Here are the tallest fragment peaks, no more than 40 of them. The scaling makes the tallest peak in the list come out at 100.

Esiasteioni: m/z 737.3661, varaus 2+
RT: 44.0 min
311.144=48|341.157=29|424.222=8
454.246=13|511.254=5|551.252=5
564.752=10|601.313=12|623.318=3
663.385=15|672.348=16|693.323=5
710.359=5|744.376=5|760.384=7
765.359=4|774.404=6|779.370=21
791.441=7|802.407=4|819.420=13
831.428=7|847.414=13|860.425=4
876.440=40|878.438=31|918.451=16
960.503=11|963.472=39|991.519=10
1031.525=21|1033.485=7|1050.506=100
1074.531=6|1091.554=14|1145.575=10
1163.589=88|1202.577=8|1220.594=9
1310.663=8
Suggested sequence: YFLSSGFAFLHAN (very high, 99%)
Modifications: none; Formula: C72H96N16O18; Calculated mass: 1472.7089 Da; Error: +6.0 ppm; Backbone bonds with an ion: 10 of 12; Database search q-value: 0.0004; Protein match: ATP synthase subunit delta', mitochondrial (At5g47030, Q96252)
Fragment annotation: b2 at 311.14, y3 at 341.16, b3 at 424.22, y4 at 454.25, b4 at 511.25, y5 at 601.31, y6 at 672.35, y7 at 819.42, y8 at 876.44, y9 at 963.47, y10-NH3 at 1033.49, y10 at 1050.51, y11-H2O at 1145.58, y11 at 1163.59, y12 at 1310.66

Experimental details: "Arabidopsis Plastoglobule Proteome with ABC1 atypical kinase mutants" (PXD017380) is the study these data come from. Organism: Arabidopsis thaliana. Digestion: trypsin. Which instrument? Q Exactive.